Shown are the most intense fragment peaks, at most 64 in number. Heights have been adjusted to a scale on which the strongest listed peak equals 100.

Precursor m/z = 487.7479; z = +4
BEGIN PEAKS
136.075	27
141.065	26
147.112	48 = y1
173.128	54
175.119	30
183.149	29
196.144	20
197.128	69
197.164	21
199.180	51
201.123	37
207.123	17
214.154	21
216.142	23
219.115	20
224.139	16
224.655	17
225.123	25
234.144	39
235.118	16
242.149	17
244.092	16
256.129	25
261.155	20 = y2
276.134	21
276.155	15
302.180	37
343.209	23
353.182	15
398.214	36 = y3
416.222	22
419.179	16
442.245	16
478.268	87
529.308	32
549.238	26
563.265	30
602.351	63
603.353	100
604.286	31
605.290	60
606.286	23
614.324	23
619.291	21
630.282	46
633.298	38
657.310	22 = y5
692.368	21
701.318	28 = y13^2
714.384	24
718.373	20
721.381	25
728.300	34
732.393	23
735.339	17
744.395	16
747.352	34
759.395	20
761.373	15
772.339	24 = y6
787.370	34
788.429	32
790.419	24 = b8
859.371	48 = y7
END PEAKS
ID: KLPHAGGEVSLSDMQHNK
ID confidence: 0.90
PTMs: none; Molecular formula: C82H134N26O27S; Precursor error: -0.4 ppm; Intensity explained: 13%; Backbone bonds with an ion: 8 of 17; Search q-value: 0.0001; Protein match: Cystatin-B (LOC115570104, A0A671WCN9); Taxon: Sparus aurata

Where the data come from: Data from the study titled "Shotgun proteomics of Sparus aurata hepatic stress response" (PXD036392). Sample origin: Sparus aurata. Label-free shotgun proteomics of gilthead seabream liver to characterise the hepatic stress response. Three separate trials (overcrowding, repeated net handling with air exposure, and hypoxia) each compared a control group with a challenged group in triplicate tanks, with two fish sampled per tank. Digestion: trypsin. The spectra were recorded on Q Exactive.